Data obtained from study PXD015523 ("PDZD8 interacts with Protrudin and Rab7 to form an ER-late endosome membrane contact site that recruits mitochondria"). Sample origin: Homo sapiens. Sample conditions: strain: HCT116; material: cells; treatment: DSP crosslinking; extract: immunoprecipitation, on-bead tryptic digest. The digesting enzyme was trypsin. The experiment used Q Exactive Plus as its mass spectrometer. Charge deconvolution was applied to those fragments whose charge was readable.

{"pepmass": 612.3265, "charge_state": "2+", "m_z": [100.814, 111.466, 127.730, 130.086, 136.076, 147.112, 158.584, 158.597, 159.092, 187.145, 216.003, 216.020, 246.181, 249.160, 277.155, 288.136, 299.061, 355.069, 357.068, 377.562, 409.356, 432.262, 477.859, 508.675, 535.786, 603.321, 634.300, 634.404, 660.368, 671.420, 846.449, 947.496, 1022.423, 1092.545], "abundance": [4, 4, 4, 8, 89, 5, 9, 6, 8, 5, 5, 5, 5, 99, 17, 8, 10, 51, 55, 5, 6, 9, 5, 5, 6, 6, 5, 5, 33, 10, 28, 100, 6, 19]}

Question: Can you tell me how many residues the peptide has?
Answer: A total of 9 residues.

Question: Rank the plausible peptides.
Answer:
  LYTWVEWVK (99%)

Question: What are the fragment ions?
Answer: 147.11 y1 +K, 246.18 y2 +V, 432.26 y3 +W, 660.37 y5 +VE, 846.45 y6 +W, 947.50 y7 +T, 277.16 b2 +LY, 130.09 y1-NH3, 1092.55 y8-H2O, 249.16 a2, 603.32 prec-H2O++, 288.14 internal TW, 136.08 imm Y, 159.09 imm W

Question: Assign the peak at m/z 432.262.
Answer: At m/z 432.262: y3, corresponding to the last 3 residues (WVK), charge 1+.